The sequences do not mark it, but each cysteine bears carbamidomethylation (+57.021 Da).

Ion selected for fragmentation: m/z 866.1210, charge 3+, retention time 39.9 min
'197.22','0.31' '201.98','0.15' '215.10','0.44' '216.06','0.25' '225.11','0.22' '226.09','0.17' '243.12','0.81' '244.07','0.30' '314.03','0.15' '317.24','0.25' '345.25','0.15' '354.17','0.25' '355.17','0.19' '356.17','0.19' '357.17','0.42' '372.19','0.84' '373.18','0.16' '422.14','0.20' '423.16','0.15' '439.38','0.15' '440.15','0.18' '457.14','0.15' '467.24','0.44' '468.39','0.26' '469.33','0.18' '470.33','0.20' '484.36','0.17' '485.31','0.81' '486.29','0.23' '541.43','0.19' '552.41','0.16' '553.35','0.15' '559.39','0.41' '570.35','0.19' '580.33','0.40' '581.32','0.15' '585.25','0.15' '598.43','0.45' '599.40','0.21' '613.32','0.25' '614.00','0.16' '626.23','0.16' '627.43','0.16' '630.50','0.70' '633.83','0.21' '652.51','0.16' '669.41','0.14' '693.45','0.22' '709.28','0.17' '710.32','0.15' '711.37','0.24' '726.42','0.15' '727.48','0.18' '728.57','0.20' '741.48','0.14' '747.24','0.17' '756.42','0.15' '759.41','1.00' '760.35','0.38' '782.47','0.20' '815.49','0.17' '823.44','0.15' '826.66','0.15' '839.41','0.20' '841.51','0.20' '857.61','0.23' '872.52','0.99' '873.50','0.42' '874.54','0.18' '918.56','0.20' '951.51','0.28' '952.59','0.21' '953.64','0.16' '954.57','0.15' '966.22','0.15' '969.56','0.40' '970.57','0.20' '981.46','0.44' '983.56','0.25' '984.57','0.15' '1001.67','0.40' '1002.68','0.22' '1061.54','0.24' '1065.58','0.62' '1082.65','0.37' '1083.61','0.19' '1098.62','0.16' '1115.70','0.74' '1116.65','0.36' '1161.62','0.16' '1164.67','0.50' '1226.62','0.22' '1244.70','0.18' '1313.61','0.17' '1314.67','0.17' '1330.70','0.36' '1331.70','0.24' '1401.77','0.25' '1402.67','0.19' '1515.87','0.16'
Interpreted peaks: [(215.10, "a2"), (243.12, "b2"), (317.24, "y3"), (372.19, "b3"), (373.18, "b3 13C"), (485.31, "b4"), (486.29, "b4 13C"), (559.39, "y5"), (598.43, "b5"), (599.40, "b5 13C"), (630.50, "y6"), (633.83, "b11++"), (726.42, "b6"), (741.48, "b13++ or y7-H2O"), (759.41, "y7"), (760.35, "y7 13C"), (823.44, "b7-NH3"), (872.52, "y8"), (873.50, "y8 13C"), (951.51, "b8-H2O"), (952.59, "b8-H2O 13C"), (969.56, "b8"), (970.57, "b8 13C"), (983.56, "y9-H2O"), (1001.67, "y9"), (1002.68, "y9 13C"), (1065.58, "b9-NH3"), (1082.65, "b9"), (1083.61, "b9 13C"), (1098.62, "y10-NH3"), (1115.70, "y10"), (1116.65, "y10 13C"), (1330.70, "y12"), (1331.70, "y12 13C"), (1401.77, "y13"), (1402.67, "y13 13C")]
Proposed sequence: ELEILQNELLASQNELEANQAVK, 0.99
Modifications: none | Chemical formula: C111H186N30O41 | Error: +0.8 ppm | Backbone bonds with an ion: 16 of 22 | Measured neutral mass: 2595.341 Da | Residues the ladder does not order: E1-L2, N7-E8, S12-Q13, N19-Q20, A21-K23

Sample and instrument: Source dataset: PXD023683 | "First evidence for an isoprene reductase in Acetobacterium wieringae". Sample conditions: organism: enrichment culture (Acetobacterium wieringae and Comamonas sp.); material: cells; medium: H2/bicarbonate minimal medium; treatment: isoprene; time: 10 days. Enzymatic digestion was performed using trypsin. Fragmentation was carried out by HCD, with Orbitrap Fusion Lumos as the instrument. Fragment tolerance: 0.5 m/z.